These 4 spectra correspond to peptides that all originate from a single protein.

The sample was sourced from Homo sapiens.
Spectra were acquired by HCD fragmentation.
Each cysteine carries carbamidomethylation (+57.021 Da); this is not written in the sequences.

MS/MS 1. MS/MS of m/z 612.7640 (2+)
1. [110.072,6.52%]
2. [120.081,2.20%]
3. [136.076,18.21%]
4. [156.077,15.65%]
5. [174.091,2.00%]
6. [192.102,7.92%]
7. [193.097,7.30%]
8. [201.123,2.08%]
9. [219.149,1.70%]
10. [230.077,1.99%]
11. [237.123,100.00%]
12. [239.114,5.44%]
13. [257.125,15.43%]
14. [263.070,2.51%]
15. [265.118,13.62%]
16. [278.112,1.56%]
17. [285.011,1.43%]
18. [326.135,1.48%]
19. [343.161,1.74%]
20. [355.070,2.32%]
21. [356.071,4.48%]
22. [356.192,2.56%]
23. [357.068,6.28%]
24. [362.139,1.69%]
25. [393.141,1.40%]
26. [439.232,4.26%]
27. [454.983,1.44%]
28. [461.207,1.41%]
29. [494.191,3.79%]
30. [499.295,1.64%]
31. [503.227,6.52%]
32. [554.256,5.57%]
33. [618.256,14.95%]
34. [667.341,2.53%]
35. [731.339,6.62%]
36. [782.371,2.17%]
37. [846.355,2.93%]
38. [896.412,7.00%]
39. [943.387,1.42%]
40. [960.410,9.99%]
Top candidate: TYNDIDM(ox)VTH
Confidence in the match: high
Other contenders: none in contention
Peak assignments:
1. [110.072,6.52%] [H immonium]
2. [120.081,2.20%] [n/a]
3. [136.076,18.21%] [Y immonium]
4. [156.077,15.65%] [y1]
5. [174.091,2.00%] [n/a]
6. [192.102,7.92%] [n/a]
7. [193.097,7.30%] [n/a]
8. [201.123,2.08%] [internal VT]
9. [219.149,1.70%] [n/a]
10. [230.077,1.99%] [internal ND]
11. [237.123,100.00%] [a2]
12. [239.114,5.44%] [y2-H2O]
13. [257.125,15.43%] [y2]
14. [263.070,2.51%] [internal DM(ox)]
15. [265.118,13.62%] [b2]
16. [278.112,1.56%] [internal YN]
17. [285.011,1.43%] [n/a]
18. [326.135,1.48%] [n/a]
19. [343.161,1.74%] [internal NDI]
20. [355.070,2.32%] [n/a]
21. [356.071,4.48%] [n/a]
22. [356.192,2.56%] [y3]
23. [357.068,6.28%] [n/a]
24. [362.139,1.69%] [internal DM(ox)V]
25. [393.141,1.40%] [internal YND]
26. [439.232,4.26%] [y4-CH4SO]
27. [454.983,1.44%] [n/a]
28. [461.207,1.41%] [n/a]
29. [494.191,3.79%] [b4]
30. [499.295,1.64%] [n/a]
31. [503.227,6.52%] [y4]
32. [554.256,5.57%] [y5-CH4SO]
33. [618.256,14.95%] [y5]
34. [667.341,2.53%] [y6-CH4SO]
35. [731.339,6.62%] [y6]
36. [782.371,2.17%] [y7-CH4SO]
37. [846.355,2.93%] [n/a]
38. [896.412,7.00%] [y8-CH4SO]
39. [943.387,1.42%] [y8-NH3]
40. [960.410,9.99%] [y8]

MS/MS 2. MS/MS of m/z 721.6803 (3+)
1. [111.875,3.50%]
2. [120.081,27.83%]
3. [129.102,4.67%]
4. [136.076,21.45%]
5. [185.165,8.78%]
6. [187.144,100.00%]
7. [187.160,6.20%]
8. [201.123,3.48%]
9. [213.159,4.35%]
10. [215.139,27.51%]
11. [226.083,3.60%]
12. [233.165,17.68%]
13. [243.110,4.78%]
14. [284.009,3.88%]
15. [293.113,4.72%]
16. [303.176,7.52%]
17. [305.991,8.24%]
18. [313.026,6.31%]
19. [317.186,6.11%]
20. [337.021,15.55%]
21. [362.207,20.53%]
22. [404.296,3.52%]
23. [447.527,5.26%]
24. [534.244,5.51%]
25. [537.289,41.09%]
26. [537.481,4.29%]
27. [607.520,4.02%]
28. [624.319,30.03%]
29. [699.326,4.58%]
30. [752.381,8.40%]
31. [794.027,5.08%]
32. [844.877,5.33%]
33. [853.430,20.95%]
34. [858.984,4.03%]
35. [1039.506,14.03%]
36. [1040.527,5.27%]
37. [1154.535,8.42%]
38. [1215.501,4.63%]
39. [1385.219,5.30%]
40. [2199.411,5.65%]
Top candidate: TLFLYENQDWTQSPHQR
Confidence in the match: high
Other contenders: none in contention
Peak assignments:
1. [111.875,3.50%] [n/a]
2. [120.081,27.83%] [F immonium]
3. [129.102,4.67%] [n/a]
4. [136.076,21.45%] [Y immonium]
5. [185.165,8.78%] [n/a]
6. [187.144,100.00%] [a2]
7. [187.160,6.20%] [n/a]
8. [201.123,3.48%] [n/a]
9. [213.159,4.35%] [n/a]
10. [215.139,27.51%] [b2]
11. [226.083,3.60%] [n/a]
12. [233.165,17.68%] [n/a]
13. [243.110,4.78%] [internal NQ]
14. [284.009,3.88%] [n/a]
15. [293.113,4.72%] [internal YE]
16. [303.176,7.52%] [y2]
17. [305.991,8.24%] [n/a]
18. [313.026,6.31%] [n/a]
19. [317.186,6.11%] [n/a]
20. [337.021,15.55%] [n/a]
21. [362.207,20.53%] [b3]
22. [404.296,3.52%] [n/a]
23. [447.527,5.26%] [n/a]
24. [534.244,5.51%] [n/a]
25. [537.289,41.09%] [y4]
26. [537.481,4.29%] [n/a]
27. [607.520,4.02%] [n/a]
28. [624.319,30.03%] [y5]
29. [699.326,4.58%] [n/a]
30. [752.381,8.40%] [y6]
31. [794.027,5.08%] [n/a]
32. [844.877,5.33%] [y13²⁺]
33. [853.430,20.95%] [y7]
34. [858.984,4.03%] [n/a]
35. [1039.506,14.03%] [y8]
36. [1040.527,5.27%] [n/a]
37. [1154.535,8.42%] [y9]
38. [1215.501,4.63%] [n/a]
39. [1385.219,5.30%] [n/a]
40. [2199.411,5.65%] [n/a]

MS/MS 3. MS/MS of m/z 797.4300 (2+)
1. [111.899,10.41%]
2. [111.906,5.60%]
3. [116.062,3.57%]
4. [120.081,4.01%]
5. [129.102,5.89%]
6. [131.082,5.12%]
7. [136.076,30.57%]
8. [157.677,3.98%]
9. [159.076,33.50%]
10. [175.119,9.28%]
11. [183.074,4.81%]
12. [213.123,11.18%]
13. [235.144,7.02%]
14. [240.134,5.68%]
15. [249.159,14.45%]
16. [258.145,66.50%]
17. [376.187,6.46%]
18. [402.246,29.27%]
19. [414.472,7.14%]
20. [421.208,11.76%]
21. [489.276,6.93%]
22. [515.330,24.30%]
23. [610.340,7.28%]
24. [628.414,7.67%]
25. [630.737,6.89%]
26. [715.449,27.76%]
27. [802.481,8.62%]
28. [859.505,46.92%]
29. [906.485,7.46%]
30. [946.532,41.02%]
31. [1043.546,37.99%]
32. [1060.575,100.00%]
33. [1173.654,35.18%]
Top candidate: SAVYLNSGSSLLGGLR
Confidence in the match: high
Other contenders: none in contention
Peak assignments:
1. [111.899,10.41%] [n/a]
2. [111.906,5.60%] [n/a]
3. [116.062,3.57%] [n/a]
4. [120.081,4.01%] [n/a]
5. [129.102,5.89%] [n/a]
6. [131.082,5.12%] [a2]
7. [136.076,30.57%] [Y immonium]
8. [157.677,3.98%] [n/a]
9. [159.076,33.50%] [b2]
10. [175.119,9.28%] [y1]
11. [183.074,4.81%] [n/a]
12. [213.123,11.18%] [n/a]
13. [235.144,7.02%] [n/a]
14. [240.134,5.68%] [b3-H2O]
15. [249.159,14.45%] [n/a]
16. [258.145,66.50%] [b3]
17. [376.187,6.46%] [n/a]
18. [402.246,29.27%] [y4]
19. [414.472,7.14%] [n/a]
20. [421.208,11.76%] [b4]
21. [489.276,6.93%] [n/a]
22. [515.330,24.30%] [y5]
23. [610.340,7.28%] [n/a]
24. [628.414,7.67%] [y6]
25. [630.737,6.89%] [n/a]
26. [715.449,27.76%] [y7]
27. [802.481,8.62%] [y8]
28. [859.505,46.92%] [y9]
29. [906.485,7.46%] [n/a]
30. [946.532,41.02%] [y10]
31. [1043.546,37.99%] [y11-NH3]
32. [1060.575,100.00%] [y11]
33. [1173.654,35.18%] [y12]

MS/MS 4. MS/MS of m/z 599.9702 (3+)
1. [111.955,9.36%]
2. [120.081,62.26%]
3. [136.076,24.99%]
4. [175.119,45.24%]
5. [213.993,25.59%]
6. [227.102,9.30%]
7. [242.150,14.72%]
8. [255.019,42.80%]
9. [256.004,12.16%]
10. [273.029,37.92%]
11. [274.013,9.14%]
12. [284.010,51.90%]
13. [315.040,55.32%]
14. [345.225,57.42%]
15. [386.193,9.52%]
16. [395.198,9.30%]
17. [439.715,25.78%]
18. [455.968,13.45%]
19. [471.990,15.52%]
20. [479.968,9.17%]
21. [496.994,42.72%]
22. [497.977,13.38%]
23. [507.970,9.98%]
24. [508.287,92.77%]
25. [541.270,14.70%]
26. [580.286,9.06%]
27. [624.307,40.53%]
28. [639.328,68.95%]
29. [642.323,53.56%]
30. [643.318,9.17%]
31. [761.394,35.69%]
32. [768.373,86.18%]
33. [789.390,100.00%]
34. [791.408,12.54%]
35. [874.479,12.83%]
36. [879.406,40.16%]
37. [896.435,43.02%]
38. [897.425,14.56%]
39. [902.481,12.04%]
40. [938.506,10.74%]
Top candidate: SRPAETFLQEMYGLR
Confidence in the match: high
Other contenders: none in contention
Peak assignments:
1. [111.955,9.36%] [n/a]
2. [120.081,62.26%] [F immonium]
3. [136.076,24.99%] [Y immonium]
4. [175.119,45.24%] [y1]
5. [213.993,25.59%] [n/a]
6. [227.102,9.30%] [n/a]
7. [242.150,14.72%] [internal LQ]
8. [255.019,42.80%] [n/a]
9. [256.004,12.16%] [n/a]
10. [273.029,37.92%] [n/a]
11. [274.013,9.14%] [n/a]
12. [284.010,51.90%] [n/a]
13. [315.040,55.32%] [n/a]
14. [345.225,57.42%] [y3]
15. [386.193,9.52%] [b7-H2O²⁺]
16. [395.198,9.30%] [b7²⁺]
17. [439.715,25.78%] [y7-H2O²⁺]
18. [455.968,13.45%] [n/a]
19. [471.990,15.52%] [n/a]
20. [479.968,9.17%] [n/a]
21. [496.994,42.72%] [n/a]
22. [497.977,13.38%] [n/a]
23. [507.970,9.98%] [n/a]
24. [508.287,92.77%] [y4]
25. [541.270,14.70%] [b5]
26. [580.286,9.06%] [b10²⁺]
27. [624.307,40.53%] [b6-H2O]
28. [639.328,68.95%] [y5]
29. [642.323,53.56%] [b6]
30. [643.318,9.17%] [n/a]
31. [761.394,35.69%] [a7]
32. [768.373,86.18%] [y6]
33. [789.390,100.00%] [b7]
34. [791.408,12.54%] [n/a]
35. [874.479,12.83%] [a8]
36. [879.406,40.16%] [y7-NH3]
37. [896.435,43.02%] [y7]
38. [897.425,14.56%] [n/a]
39. [902.481,12.04%] [b8]
40. [938.506,10.74%] [n/a]

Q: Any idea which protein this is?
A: Trafficking kinesin-binding protein 2 (TRAK2, O60296).

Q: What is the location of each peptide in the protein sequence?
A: TLFLYENQDWTQSPHQR (60-76), TYNDIDMVTH (108-117), SRPAETFLQEMYGLR (805-819), SAVYLNSGSSLLGGLR (870-885).

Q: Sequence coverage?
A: 58 of 914 amino acid residues (6%).